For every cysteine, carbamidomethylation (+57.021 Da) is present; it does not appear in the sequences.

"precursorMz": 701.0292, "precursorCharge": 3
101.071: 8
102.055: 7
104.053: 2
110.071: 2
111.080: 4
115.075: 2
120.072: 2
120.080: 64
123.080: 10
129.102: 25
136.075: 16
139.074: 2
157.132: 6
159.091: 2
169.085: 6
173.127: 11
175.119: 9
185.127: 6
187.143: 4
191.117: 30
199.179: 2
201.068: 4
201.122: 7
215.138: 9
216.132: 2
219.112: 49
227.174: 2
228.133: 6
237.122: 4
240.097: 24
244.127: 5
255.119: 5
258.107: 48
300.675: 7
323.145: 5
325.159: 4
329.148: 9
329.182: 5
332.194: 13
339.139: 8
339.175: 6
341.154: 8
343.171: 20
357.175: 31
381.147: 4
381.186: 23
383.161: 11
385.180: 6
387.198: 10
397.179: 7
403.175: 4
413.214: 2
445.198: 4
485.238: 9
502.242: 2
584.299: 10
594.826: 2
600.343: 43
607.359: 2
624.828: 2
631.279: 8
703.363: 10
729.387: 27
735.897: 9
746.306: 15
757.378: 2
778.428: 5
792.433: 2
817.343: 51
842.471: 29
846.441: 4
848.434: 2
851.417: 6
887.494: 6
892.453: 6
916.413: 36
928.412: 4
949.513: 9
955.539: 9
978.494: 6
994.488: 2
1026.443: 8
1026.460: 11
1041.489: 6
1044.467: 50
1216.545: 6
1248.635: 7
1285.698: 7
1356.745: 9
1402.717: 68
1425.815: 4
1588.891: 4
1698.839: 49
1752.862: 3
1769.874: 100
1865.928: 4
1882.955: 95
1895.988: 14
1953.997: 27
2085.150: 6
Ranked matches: unassigned

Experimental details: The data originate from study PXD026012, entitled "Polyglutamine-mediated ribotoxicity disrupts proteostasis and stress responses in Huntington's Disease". Species in the dataset: Homo sapiens and Mus musculus. Polysome or detergent-resistant aggregate proteins precipitated with methanol-chloroform, reduced, alkylated and trypsin digested in urea. Peptides were separated by nanoLC on a C18 EASY-Spray column and analysed by data-dependent MS/MS on a Q Exactive Plus or Orbitrap Elite. Recorded for this sample: method: HCD, Orbitrap MS/MS peak list (MaxQuant). Digested with trypsin. Multiply charged fragments may be listed at their singly charged m/z, since the data were charge-deconvoluted.